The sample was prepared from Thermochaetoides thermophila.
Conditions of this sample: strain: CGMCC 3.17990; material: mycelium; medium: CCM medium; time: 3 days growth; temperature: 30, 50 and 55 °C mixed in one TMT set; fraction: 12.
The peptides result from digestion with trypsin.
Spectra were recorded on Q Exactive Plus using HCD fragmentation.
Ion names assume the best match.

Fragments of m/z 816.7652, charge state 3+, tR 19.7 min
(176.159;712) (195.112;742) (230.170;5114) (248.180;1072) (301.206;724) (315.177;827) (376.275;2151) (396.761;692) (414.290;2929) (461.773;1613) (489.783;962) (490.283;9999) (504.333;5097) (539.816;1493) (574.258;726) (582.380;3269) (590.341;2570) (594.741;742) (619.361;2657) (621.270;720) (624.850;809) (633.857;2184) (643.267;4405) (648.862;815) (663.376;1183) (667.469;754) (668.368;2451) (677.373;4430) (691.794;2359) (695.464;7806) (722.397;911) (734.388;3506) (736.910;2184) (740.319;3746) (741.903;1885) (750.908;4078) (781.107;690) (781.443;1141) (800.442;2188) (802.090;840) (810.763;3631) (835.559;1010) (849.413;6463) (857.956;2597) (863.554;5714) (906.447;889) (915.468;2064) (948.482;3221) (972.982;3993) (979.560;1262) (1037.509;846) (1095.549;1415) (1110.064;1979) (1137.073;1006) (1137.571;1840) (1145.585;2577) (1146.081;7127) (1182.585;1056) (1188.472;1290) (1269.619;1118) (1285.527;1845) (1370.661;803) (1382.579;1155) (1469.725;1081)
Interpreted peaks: y1 +K(tmt) 376.275 | y2 +Q 504.333 | y3 +D 619.361 | y4 +D 734.388 | y5 +D 849.413 | y6 +V 948.482 | y7 +F 1095.549 | y8 +S 1182.585 | y9 +S 1269.619 | y10 +T 1370.661 | y11 +V 1469.725 | b4 979.560 | b4^2+ 490.283 | b5^2+ +V 539.816 | b6^2+ +T 590.341 | b7^2+ +S 633.857 | b8^2+ +S 677.373 | b9^2+ +F 750.908 | b10^2+ +V 800.442 | b11^2+ +D 857.956 | b12^2+ +D 915.468 | b13^2+ +D 972.982 | b7-H2O^2+ 624.850 | b8-H2O^2+ 668.368 | b9-H2O^2+ 741.903 | precursor-H2O^3+ 810.763 | intact tag 230.170
What it could be:
* (tmt)-GK(tmt)YD(cam)VTSSFVDDDQK(tmt) - 0.70
Precursor neutral mass: 2447.274 Da